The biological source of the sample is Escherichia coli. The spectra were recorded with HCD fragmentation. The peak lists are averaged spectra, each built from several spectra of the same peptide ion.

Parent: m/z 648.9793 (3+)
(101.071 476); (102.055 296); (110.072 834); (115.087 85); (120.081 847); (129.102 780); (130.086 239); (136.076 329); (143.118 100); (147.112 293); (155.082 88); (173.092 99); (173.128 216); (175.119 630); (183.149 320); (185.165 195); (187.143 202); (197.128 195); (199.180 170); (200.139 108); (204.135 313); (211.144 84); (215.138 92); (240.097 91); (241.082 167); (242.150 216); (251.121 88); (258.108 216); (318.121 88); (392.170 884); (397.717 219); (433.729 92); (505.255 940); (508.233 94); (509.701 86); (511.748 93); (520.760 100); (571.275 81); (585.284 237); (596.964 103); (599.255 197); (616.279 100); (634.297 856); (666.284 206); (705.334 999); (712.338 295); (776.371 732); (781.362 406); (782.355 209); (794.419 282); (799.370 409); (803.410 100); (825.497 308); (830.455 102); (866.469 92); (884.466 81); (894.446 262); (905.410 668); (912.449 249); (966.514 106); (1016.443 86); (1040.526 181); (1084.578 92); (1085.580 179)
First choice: FANHELSLQEAAELGC(+57.02)R, near certain, 99%
Chemical formula: C82H129N25O28S
Calculated mass: 1943.9160 Da
Intensity explained: 65%
From protein: D-xylonate dehydratase YagF (yagF, P77596)
Protein positions: 208-224
Species: Escherichia coli
Order taken from the database: F1-E5, G15-C16
Assignments:
m/z 101.071: imm Q
m/z 102.055: imm E
m/z 110.072: imm H
m/z 120.081: imm F
m/z 175.119: y1
m/z 240.097: internal QE-H2O
m/z 242.150: internal LQ
m/z 258.108: internal QE
m/z 318.121: y2-NH3
m/z 392.170: y3
m/z 505.255: y4
m/z 508.233: y9-H2O++
m/z 511.748: b9-H2O++
m/z 520.760: b9++
m/z 585.284: b10++
m/z 599.255: b5
m/z 616.279: y5-H2O
m/z 634.297: y5
m/z 705.334: y6
m/z 712.338: b6
m/z 776.371: y7
m/z 781.362: b7-H2O
m/z 782.355: b7-NH3
m/z 799.370: b7
m/z 884.466: a8
m/z 894.446: b8-H2O
m/z 905.410: y8
m/z 912.449: b8
m/z 1016.443: y9-NH3
m/z 1040.526: b9